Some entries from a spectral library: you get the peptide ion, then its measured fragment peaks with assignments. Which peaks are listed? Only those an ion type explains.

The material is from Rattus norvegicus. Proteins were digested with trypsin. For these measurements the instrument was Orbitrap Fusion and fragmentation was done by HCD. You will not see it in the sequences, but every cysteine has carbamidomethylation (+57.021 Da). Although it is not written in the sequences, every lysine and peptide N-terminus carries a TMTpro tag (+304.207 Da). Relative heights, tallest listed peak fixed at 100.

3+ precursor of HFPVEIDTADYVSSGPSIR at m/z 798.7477
120.0810 25 imm. F
136.0756 10 imm. Y
169.1335 34 int PV-28
175.1190 15 y1
197.1285 26 int PV
217.0818 5 int DT
221.6402 5 b1^2
288.1188 6 int DTA
295.1743 23 b2^2
305.2142 6 whole tag
326.1707 31 int PVE
343.7005 22 b3^2
393.2347 23 b4^2
414.2781 25 a1
439.2549 5 int PVEI
442.2730 100 b1
455.2612 6 y4-17
457.7561 43 b5^2
472.2876 7 y4
512.2824 5 y5-17
514.2983 5 b6^2
529.3091 14 y5
554.2818 6 int PVEID
561.3466 26 a2
571.8117 10 b7^2
589.3416 97 b2
613.3304 6 b8-18^2
616.3410 13 y6
703.3730 41 y7
785.4632 8 b4
802.4417 22 y8
914.5055 11 b5
965.5049 19 y9
1080.5322 12 y10
1151.5688 6 y11
1252.6162 5 y12
1367.6437 5 y13
Confidence: 99%